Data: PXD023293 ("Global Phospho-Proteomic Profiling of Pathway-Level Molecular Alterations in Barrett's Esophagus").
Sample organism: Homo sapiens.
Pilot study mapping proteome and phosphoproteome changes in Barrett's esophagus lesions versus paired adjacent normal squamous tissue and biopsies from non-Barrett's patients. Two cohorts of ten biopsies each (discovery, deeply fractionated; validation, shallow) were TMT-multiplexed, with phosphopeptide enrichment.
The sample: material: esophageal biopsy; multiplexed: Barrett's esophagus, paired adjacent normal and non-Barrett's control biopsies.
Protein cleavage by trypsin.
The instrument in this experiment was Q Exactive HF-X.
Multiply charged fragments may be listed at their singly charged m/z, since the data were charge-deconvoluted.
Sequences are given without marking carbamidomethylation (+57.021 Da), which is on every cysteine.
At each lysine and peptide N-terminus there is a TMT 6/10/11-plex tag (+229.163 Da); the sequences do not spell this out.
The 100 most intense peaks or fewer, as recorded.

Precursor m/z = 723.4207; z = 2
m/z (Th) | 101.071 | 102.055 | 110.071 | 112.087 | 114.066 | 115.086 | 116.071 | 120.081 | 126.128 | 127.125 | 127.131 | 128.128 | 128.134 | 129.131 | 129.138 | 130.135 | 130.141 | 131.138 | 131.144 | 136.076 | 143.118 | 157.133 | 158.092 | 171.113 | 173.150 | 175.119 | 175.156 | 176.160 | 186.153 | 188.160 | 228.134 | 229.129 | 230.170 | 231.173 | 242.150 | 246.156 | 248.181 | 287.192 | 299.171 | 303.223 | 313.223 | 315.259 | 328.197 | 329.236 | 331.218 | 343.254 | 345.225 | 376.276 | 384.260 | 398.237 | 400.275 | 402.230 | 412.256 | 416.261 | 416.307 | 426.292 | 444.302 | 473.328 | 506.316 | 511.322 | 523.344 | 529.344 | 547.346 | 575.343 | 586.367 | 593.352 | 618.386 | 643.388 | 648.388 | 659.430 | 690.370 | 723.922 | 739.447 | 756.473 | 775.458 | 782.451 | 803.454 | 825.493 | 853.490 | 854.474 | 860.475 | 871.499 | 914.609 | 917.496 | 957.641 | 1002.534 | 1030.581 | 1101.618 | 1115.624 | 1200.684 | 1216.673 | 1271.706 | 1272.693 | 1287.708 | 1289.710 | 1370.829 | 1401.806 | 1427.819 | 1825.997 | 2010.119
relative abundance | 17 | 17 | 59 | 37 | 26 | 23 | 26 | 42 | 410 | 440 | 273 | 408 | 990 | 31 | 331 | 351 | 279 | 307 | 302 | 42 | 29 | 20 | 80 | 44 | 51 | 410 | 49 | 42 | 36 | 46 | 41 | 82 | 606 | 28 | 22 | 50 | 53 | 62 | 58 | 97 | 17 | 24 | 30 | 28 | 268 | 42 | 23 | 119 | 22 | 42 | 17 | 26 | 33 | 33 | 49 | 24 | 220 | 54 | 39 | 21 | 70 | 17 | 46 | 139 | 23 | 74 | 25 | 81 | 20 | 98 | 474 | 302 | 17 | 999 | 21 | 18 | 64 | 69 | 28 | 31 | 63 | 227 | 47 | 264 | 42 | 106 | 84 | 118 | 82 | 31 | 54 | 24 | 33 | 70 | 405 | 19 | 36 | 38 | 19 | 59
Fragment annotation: y1 +R 175.119; y2 +A 246.156; y3 +V 345.225; y4 +A 416.261; y5 +L 529.344; y6 +G 586.367; y7 +G 643.388; y8 +L 756.473; y9 +N(+0.98) 871.499; y10 +M 1002.534; y11 +L 1115.624; b1 +T 331.218; b2 +L 444.302; b3 +M 575.343; b4 +N(+0.98) 690.370; b5 +L 803.454; b6 +G 860.475; b7 +G 917.496; b8 +L 1030.581; b9 +A 1101.618; b10 +V 1200.684; y1-NH3 158.092; y2-NH3 229.129; y3-NH3 328.197; y8-NH3 739.447; y9-NH3 854.474; b2-H2O 426.292; a1 303.223; a2 416.307; a3 547.346; a5 775.458; int. LG-CO 143.118; int. LG 171.113; int. LGG 228.134; int. GLA 242.150; int. GGLA 299.171; imm. R-NH3 112.087; intact tag 230.170; reporter 126.128; reporter 127.125; reporter 127.131; reporter 128.128; reporter 128.134; reporter 129.131; reporter 129.138; reporter 130.135; reporter 130.141; reporter 131.138; reporter 131.144; intact tag isotope 231.173
Interpretation: TLMN(+0.98)LGGLAVAR (prob. 99%)
Chemical formula: C60[13C]4H113N16[15N]O18S
Precursor mass error: -0.4 ppm
Share of listed intensity explained: 78%
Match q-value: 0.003
From protein: Transgelin-2 (TAGLN2, P37802)
Residues: 128-139
Species: Homo sapiens
Precursor neutral mass: 1444.827 Da
Order not shown by the fragments: none